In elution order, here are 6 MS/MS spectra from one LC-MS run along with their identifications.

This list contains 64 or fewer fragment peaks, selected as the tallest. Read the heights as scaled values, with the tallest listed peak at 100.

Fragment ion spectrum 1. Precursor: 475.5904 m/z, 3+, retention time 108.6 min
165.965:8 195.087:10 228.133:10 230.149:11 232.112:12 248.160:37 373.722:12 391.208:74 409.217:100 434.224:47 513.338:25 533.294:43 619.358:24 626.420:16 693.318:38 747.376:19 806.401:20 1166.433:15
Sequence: HGLTPILC[+57.0215]VGETK (99%)
Mods: carbamidomethylation on C8 | Precursor error: +0.0 ppm | Bonds covered: 7 of 12 | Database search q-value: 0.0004 | Observed mass: 1423.749 Da
Peak annotations:
- b2, 195.09
- y2-H2O, 230.15
- y2, 248.16
- b4-H2O, 391.21
- b4, 409.22
- y4, 434.22
- y5, 533.29
- b6, 619.36
- y6, 693.32
- y7, 806.40

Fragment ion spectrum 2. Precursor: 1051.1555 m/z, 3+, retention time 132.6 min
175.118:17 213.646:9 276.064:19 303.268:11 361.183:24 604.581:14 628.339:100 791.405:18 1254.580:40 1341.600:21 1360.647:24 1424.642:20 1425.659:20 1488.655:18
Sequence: C[+57.0215]DVDIRKDLYANTVM[+15.9949]SGGTTM[+15.9949]YPGIADR (90%)
Mods: carbamidomethylation on C1, oxidation on M15 and oxidation on M21 | Precursor error: +0.8 ppm | Bonds covered: 8 of 27 | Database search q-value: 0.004 | Observed mass: 3150.445 Da
Peak annotations:
- y1, 175.12
- b2, 276.06
- y3, 361.18
- y6, 628.34
- y7, 791.41
- y12, 1254.58
- y13, 1341.60
- y14-CH4SO, 1424.64
- y14, 1488.66

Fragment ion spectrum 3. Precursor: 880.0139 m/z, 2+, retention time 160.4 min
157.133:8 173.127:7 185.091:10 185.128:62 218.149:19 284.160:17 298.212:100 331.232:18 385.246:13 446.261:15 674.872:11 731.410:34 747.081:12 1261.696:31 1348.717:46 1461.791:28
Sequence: LALLSTSDKTGLIDLAK (90%)
Mods: none | Precursor error: -0.4 ppm | Bonds covered: 7 of 16 | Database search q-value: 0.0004 | Observed mass: 1758.013 Da
Peak annotations:
- a2, 157.13
- b2, 185.13
- y2, 218.15
- b3, 298.21
- y3, 331.23
- int. ALLS, 385.25
- y4, 446.26
- y13++, 674.87
- y14++, 731.41
- y12, 1261.70
- y13, 1348.72
- y14, 1461.79

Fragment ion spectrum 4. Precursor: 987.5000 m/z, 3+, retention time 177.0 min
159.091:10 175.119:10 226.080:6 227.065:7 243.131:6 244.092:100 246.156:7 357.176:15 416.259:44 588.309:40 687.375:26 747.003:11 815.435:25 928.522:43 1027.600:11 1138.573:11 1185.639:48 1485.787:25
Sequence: DQIEQYEQDVKVSNVGTVLQVGDGIAR (90%)
Mods: none | Precursor error: -3.6 ppm | Bonds covered: 12 of 26 | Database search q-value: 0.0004 | Observed mass: 2959.478 Da
Peak annotations:
- y1, 175.12
- b2-H2O, 226.08
- b2-NH3, 227.07
- int. IE, 243.13
- b2, 244.09
- y2, 246.16
- b3, 357.18
- y4, 416.26
- y6, 588.31
- y7, 687.38
- y8, 815.44
- y9, 928.52
- y10, 1027.60
- y12, 1185.64
- y15, 1485.79

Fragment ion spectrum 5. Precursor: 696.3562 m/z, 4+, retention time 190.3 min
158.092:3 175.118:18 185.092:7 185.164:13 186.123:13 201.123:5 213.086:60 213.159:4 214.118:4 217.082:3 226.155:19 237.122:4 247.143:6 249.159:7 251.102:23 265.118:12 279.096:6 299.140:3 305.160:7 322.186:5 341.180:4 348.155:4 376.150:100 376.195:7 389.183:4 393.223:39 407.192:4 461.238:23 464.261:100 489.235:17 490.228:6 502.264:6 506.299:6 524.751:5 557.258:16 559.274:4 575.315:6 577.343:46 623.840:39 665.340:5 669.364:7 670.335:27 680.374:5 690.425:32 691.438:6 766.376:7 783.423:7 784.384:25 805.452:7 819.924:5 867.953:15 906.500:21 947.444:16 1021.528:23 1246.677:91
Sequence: DYKLTYYTPDYIPKDTDLLAAFR (99%)
Mods: none | Precursor error: +2.0 ppm | Bonds covered: 16 of 22 | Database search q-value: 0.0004 | Observed mass: 2781.396 Da
Peak annotations:
- y1-NH3, 158.09
- y1, 175.12
- int. PD-CO, 185.09
- int. PD, 213.09
- int. DT, 217.08
- int. PK, 226.16
- int. TY-CO, 237.12
- a2, 251.10
- int. TY, 265.12
- b2, 279.10
- y2-NH3, 305.16
- y2, 322.19
- int. PKD, 341.18
- int. PDY, 376.15
- y3-NH3, 376.20
- b3-H2O, 389.18
- y3, 393.22
- b3, 407.19
- y4, 464.26
- int. PDYI, 489.24
- b4-H2O, 502.26
- int. YKLT, 506.30
- b8++, 524.75
- int. PKDTD, 557.26
- y10++, 575.32
- y5, 577.34
- y11++, 623.84
- int. PKDTDL, 670.34
- y6, 690.43
- b6-H2O, 766.38
- b6, 784.38
- y7, 805.45
- y15++, 867.95
- y8, 906.50
- b7, 947.44
- y9, 1021.53
- y11, 1246.68

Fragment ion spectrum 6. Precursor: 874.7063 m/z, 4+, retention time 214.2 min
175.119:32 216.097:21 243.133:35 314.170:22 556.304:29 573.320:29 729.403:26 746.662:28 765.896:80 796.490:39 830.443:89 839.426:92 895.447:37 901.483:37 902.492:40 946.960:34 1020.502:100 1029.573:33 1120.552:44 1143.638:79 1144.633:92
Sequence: IKLELAQFAELEAFSQFASDLDKATQNQLAR (90%)
Mods: none | Precursor error: -2.4 ppm | Bonds covered: 12 of 30 | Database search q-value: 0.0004 | Observed mass: 3494.796 Da
Peak annotations:
- y1, 175.12
- int. SQ, 216.10
- int. LE, 243.13
- int. ELA, 314.17
- y6, 729.40
- y14++, 765.90
- b7, 796.49
- y7, 830.44
- y15++, 839.43
- y8, 901.48
- y8 M+1, 902.49
- y17++, 946.96
- y18++, 1020.50
- y9, 1029.57
- y20++, 1120.55
- b10, 1143.64
- b10 M+1, 1144.63

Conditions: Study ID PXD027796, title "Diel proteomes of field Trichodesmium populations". Hand-picked colonies rinsed in filtered seawater, collected on 0.2 µm filters and flash frozen; SDS protein extraction, tube-gel trypsin digestion; 4 h C18 nanoLC gradient on a Q Exactive HF, MS1 m/z 380-1280, data-dependent acquisition. Experimental condition: organism: Trichodesmium; material: colonies of mixed morphology; setting: open ocean surface, subtropical Atlantic; extract: SDS protein extract, tryptic digest. enzyme=trypsin. Measurements were performed with Q Exactive HF as the instrument.